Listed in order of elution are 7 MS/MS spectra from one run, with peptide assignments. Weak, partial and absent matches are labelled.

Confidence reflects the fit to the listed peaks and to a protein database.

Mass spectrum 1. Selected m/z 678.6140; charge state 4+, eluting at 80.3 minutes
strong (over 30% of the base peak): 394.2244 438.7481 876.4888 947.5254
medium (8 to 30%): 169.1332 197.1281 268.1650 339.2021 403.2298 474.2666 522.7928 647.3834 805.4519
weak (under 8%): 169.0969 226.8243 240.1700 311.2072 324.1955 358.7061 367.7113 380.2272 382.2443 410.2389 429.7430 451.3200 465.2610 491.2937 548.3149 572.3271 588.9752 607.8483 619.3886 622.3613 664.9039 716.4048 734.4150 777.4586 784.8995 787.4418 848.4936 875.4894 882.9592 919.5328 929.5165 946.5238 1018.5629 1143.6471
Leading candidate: (+304.21)-WGVSAAAPVAAAAAGPAAAVEEK(+304.21), carrying a calcium ion in place of two protons (+37.947 Da) at an undetermined site
Chance of being right: 0.40
Also possible: anything else - 0.60
Ion assignments:
mz,ion
169.0969,int. AP
169.1332,int. PV-CO
197.1281,int. PV
268.1650,int. APV
339.2021,int. AAPV
410.2389,int. PVAAA
451.3200,y1
491.2937,b1
548.3149,b2
619.3886,a3
647.3834,b3
716.4048,b4-H2O
734.4150,b4
777.4586,a5
784.8995,y14^2+
787.4418,b5-H2O
805.4519,b5
848.4936,a6
876.4888,b6
882.9592,y16^2+
919.5328,a7
929.5165,b7-H2O
947.5254,b7
1143.6471,b9

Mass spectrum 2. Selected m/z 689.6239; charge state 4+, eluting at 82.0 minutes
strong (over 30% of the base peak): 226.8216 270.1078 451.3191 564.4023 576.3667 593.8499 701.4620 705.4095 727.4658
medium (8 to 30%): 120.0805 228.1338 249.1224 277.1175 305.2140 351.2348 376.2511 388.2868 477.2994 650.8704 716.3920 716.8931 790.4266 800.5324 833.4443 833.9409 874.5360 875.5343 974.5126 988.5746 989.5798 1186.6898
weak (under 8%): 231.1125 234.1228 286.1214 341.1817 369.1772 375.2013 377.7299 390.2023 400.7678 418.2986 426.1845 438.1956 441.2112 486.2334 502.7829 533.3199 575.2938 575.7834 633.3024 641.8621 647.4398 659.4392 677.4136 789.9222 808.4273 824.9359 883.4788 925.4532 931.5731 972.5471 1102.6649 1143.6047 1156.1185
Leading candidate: (+304.21)-ATVEP(+15.99)GDVSFMNPGTMVHLK(+304.21) via the M+1 peak
Chance of being right: 0.80
Also possible: (+304.21)-ATVEPGDVSFM(+15.99)NPGTMVHLK(+304.21) via the M+1 peak - 0.10
Ion assignments for the first candidate:
mz,ion
120.0805,immonium F
305.2140,cleaved tag
351.2348,y3^2+
376.2511,b1
400.7678,y4^2+
451.3191,y1
477.2994,b2
564.4023,y2
576.3667,b3
593.8499,y8^2+
641.8621,y9-H2O^2+
650.8704,y9^2+
677.4136,a4
701.4620,y3
705.4095,b4
716.3920,y10^2+
716.8931,y10^2+ M+1
789.9222,y11^2+
790.4266,y11^2+ M+1
800.5324,y4
824.9359,y12-NH3^2+
833.4443,y12^2+
833.9409,y12^2+ M+1
931.5731,y5
1186.6898,y8

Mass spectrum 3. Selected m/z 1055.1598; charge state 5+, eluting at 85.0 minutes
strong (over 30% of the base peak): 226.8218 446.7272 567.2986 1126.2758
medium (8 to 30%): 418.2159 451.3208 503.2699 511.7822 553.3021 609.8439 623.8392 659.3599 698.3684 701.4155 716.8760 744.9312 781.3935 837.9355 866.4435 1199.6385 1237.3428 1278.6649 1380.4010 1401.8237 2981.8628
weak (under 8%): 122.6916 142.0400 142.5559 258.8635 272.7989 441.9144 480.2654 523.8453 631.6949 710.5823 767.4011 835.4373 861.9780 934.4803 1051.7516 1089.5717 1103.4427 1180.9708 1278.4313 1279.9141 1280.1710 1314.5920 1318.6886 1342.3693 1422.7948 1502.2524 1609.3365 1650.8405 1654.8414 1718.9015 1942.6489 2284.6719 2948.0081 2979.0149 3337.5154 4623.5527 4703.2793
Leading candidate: (+304.21)-TYEHGLQIADELGYPMILRPNYTLGGGGGGIAYSPEEYK(+304.21)K(+304.21) via the M+1 peak
Chance of being right: 0.90
Also possible: none close
Ion assignments:
mz,ion
418.2159,b4^2+
446.7272,b5^2+
451.3208,y1
503.2699,b6^2+
523.8453,y3^2+
567.2986,b7^2+
623.8392,b8^2+
631.6949,y11^3+
659.3599,b9^2+
698.3684,b3
701.4155,y6^2+
716.8760,b10^2+
744.9312,y7^2+
781.3935,b11^2+
837.9355,b12^2+
861.9780,y9^2+
866.4435,b13^2+
1126.2758,y26^3+
1199.6385,y28^3+
1237.3428,y29^3+
1318.6886,y31^3+
1342.3693,y32^3+
1401.8237,y6

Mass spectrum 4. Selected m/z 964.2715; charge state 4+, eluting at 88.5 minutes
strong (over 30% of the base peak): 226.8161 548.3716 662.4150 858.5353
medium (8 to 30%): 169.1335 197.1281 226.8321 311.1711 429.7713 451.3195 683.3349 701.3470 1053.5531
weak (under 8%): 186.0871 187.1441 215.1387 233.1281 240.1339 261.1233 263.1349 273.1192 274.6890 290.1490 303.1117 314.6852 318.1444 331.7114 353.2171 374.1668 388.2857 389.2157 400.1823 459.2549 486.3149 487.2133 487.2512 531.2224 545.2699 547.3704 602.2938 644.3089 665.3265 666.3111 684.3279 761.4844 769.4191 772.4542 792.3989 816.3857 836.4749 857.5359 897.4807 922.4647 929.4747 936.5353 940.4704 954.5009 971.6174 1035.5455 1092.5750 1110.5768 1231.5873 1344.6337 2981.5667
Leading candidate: TIATENAPAAIGPYVQGVDLGNMIITSGQIPVNPK(+304.21)
Chance of being right: 0.90
Also possible: none close
Ion assignments:
mz,ion
186.0871,int. NA
187.1441,a2
197.1281,b2-H2O
215.1387,b2
233.1281,int. PY-CO
240.1339,int. APA
261.1233,int. PY
273.1192,int. SGQ
274.6890,y2^2+
303.1117,int. GNM
311.1711,int. PVN
318.1444,int. GPY
331.7114,y3^2+
353.2171,int. PAAI
374.1668,int. TSGQ
400.1823,int. QGVD
429.7713,y5^2+
451.3195,y1
486.3149,y6^2+
545.2699,int. PYVQG
548.3716,y2
662.4150,y3
683.3349,b7-H2O
701.3470,b7
761.4844,y4
858.5353,y5
922.4647,b10-H2O
940.4704,b10
971.6174,y6
1035.5455,b11-H2O
1053.5531,b11
1092.5750,b12-H2O
1110.5768,b12

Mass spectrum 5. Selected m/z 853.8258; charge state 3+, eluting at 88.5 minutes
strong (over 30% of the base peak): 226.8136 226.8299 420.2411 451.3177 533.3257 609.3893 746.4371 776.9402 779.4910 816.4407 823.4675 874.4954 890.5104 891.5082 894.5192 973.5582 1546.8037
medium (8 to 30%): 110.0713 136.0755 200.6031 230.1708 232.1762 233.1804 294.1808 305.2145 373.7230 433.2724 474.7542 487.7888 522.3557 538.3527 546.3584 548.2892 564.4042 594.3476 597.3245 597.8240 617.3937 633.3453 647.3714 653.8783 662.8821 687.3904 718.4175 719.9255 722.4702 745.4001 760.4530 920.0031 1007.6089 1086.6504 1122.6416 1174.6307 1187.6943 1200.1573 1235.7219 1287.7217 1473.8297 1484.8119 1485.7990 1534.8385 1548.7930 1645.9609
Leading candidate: (+304.21)-QLAEQVLTHLDLN(+0.98)GIASK(+304.21)
Chance of being right: 0.99
Also possible: none close
Ion assignments:
mz,ion
110.0713,immonium H
305.2145,cleaved tag
433.2724,b1
451.3177,y1
538.3527,y2
546.3584,b2
609.3893,y3
617.3937,b3
653.8783,b9-H2O^2+
662.8821,b9^2+
722.4702,y4
746.4371,b4
776.9402,b11^2+
779.4910,y5
874.4954,b5
894.5192,y6
973.5582,b6
1007.6089,y7
1086.6504,b7
1122.6416,y8
1187.6943,b8
1235.7219,y9
1473.8297,y11
1534.8385,b11-H2O

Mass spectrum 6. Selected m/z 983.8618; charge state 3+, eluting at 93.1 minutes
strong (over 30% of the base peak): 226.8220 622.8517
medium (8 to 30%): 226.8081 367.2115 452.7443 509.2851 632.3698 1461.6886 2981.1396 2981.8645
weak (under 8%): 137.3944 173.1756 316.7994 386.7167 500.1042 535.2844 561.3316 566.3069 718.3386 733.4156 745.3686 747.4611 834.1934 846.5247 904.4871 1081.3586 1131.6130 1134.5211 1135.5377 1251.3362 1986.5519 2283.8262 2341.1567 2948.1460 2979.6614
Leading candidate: (+304.21)-ANAATGNLNILLPM(+15.99)VTSLDEVDEAR via the M+2 peak
Chance of being right: 0.85
Also possible: anything else - 0.15
Ion assignments:
mz,ion
561.3316,b3
632.3698,b4
718.3386,y6
733.4156,b5
904.4871,b7
1131.6130,b9
1134.5211,y10

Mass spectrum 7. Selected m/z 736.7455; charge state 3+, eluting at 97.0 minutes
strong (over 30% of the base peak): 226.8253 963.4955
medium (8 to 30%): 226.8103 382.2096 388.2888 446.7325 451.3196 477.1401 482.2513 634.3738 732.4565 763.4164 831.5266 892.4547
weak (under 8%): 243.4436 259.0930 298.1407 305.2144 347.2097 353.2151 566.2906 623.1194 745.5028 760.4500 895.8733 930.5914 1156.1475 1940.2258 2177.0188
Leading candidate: (+304.21)-ESIEEAVSEVVN(-17.03)ALK(+304.21)
Chance of being right: 0.70
Also possible: anything else - 0.30
Ion assignments:
mz,ion
305.2144,cleaved tag
451.3196,y1
634.3738,b3
732.4565,y4
763.4164,b4
831.5266,y5
892.4547,b5
930.5914,y6
963.4955,b6

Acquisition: The enzyme used for digestion was trypsin. Tandem mass spectra were obtained on Orbitrap Fusion Lumos.